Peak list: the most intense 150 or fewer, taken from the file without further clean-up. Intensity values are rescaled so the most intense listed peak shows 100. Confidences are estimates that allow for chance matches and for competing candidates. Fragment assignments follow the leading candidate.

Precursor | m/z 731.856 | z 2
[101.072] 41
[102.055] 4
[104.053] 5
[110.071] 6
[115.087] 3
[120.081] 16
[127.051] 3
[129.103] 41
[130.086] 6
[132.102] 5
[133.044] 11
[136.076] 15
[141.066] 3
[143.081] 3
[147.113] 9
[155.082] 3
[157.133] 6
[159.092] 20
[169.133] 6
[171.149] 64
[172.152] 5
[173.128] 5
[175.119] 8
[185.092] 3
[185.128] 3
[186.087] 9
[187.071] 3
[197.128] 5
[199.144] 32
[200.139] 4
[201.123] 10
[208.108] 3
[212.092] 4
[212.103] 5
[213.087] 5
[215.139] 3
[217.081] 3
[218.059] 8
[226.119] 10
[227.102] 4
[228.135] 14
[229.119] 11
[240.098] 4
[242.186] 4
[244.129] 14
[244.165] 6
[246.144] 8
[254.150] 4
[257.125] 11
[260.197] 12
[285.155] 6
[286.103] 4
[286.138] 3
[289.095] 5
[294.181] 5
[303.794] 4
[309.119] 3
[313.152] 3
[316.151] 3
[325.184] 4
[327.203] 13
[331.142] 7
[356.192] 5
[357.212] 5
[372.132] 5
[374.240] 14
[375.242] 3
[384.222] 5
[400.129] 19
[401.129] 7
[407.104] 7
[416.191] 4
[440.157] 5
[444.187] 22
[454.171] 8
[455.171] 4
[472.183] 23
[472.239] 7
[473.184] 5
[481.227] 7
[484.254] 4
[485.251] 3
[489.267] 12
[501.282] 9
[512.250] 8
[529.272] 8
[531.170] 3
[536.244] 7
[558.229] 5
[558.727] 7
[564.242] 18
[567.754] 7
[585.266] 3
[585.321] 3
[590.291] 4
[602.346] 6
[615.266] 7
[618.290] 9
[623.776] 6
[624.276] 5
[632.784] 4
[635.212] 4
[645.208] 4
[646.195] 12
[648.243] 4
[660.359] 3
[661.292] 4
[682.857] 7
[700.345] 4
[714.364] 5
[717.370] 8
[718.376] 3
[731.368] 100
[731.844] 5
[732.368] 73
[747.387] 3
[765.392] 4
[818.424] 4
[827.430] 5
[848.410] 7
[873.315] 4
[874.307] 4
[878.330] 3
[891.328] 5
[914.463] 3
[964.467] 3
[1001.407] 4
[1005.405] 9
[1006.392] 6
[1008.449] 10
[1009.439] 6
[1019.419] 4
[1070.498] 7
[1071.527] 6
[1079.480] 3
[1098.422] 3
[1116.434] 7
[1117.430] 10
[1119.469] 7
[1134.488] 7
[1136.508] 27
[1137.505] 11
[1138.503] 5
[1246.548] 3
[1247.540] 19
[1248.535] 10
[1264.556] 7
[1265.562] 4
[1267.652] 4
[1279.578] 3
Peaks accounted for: 101.07 [immonium Q], 104.05 [immonium M], 132.10 [y1+], 133.04 [immonium C(cam)], 171.15 [a2+], 172.15 [a2+ iso1], 199.14 [b2+], 228.14 [y2-H2O+], 229.12 [y2-NH3+], 246.14 [y2+], 257.13 [int QGA], 285.16 [int VQG], 289.10 [int GAC[+57.0215]], 327.20 [b3+], 356.19 [int VQGA], 357.21 [y3-NH3+], 374.24 [y3+], 375.24 [y3+ iso1], 384.22 [b4+], 407.10 [int C[+57.0215]MD], 472.24 [y4-NH3+], 489.27 [y4+], 585.32 [y5-NH3+], 602.35 [y5+], 623.78 [y11-H2O++], 624.28 [y11-H2O++ iso1], 632.78 [y11++], 700.35 [y6-NH3+], 717.37 [y6+], 718.38 [y6+ iso1], 848.41 [y7+], 1008.45 [y8+], 1079.48 [y9+], 1119.47 [y10-NH3+], 1136.51 [y10+], 1137.51 [y10+ iso1], 1138.50 [y10+ iso2], 1246.55 [y11-H2O+], 1247.54 [y11-NH3+], 1248.54 [y11-NH3+ iso1], 1264.56 [y11+], 1265.56 [y11+ iso1]
Rank 1: VVQGAC[+57.0215]MDLDKNL
Conf.: very high
Modified residues: carbamidomethylation on C6
Molecular formula: C60H103N17O21S2
Monoisotopic mass: 1461.6956 Da
Share of listed intensity explained: 34%
Bonds covered: 11 of 12
From protein: Rootletin-like isoform X1 (LOC116290534, A0A6P8HCS5)
Location: 371-383
Measured neutral mass: 1461.697 Da
Order not fixed by the main ion series: none

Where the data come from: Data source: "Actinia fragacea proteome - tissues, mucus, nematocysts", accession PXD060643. Source species: Actinia fragacea. Sample conditions: extract: SDT buffer protein extract, trypsin digest. Cleaved with trypsin. Mass spectrometer Q Exactive HF, fragmentation HCD.